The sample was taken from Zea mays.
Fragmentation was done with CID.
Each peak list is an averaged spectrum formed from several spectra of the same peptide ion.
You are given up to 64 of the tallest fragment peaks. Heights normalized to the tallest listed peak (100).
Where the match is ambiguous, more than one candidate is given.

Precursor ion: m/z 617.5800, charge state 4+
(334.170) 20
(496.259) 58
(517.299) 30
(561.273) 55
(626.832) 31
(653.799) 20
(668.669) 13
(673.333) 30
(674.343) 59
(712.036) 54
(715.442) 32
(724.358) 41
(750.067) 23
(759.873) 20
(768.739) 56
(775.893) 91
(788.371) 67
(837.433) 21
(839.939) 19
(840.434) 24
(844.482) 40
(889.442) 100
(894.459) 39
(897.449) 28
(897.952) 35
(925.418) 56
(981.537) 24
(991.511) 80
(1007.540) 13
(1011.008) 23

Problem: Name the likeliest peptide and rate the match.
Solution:
1) YGIINLDKPSNPSSHEVVAWIK (prob. 99%)

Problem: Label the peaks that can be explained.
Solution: 334.170: b3, 517.299: y4, 626.832: y11^2+, 674.343: y18^3+, 712.036: y19^3+, 715.442: y6, 768.739: y21^3+, 775.893: y14^2+, 839.939: y15^2+, 840.434: y15^2+ M+1, 844.482: y7, 897.449: y16^2+, 897.952: y16^2+ M+1, 981.537: y8, 1011.008: y18^2+

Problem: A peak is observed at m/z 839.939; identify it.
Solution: m/z 839.939 is y15^2+: the last 15 residues (KPSNPSSHEVVAWIK), charge 2+.